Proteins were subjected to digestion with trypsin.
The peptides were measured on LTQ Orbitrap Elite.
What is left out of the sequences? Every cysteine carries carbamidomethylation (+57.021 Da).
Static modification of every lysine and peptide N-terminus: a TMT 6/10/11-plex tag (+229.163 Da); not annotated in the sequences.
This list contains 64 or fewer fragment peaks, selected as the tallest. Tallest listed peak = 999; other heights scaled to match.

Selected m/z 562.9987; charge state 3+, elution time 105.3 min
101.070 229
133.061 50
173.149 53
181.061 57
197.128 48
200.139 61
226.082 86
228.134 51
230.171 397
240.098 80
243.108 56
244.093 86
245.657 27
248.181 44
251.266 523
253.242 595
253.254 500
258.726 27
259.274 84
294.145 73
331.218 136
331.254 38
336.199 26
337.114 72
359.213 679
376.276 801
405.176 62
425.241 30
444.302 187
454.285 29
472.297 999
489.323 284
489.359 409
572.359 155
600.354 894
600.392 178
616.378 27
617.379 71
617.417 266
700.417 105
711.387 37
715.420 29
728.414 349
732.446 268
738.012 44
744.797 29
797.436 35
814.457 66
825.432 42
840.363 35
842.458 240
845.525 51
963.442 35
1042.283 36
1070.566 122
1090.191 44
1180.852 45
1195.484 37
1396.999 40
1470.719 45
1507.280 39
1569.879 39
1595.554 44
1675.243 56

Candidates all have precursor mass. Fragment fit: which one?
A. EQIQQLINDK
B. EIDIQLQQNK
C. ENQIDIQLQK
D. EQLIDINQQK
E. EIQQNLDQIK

Candidate E.

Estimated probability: 99%
Peak assignments: 101.07 -> imm. Q, 200.14 -> int(NL-CO), 228.13 -> int(NL), 230.17 -> cleaved tag, 243.11 -> int(QN), 244.09 -> int(DQ), 331.22 -> a1, 359.21 -> b1, 376.28 -> y1, 444.30 -> a2, 454.29 -> b2-H2O, 472.30 -> b2, 489.36 -> y2, 572.36 -> a3, 600.35 -> b3, 600.39 -> y3-NH3, 617.42 -> y3, 700.42 -> a4, 711.39 -> b4-NH3, 715.42 -> y4-NH3, 728.41 -> b4, 732.45 -> y4, 814.46 -> a5, 825.43 -> b5-NH3, 842.46 -> b5, 845.53 -> y5, 1070.57 -> b7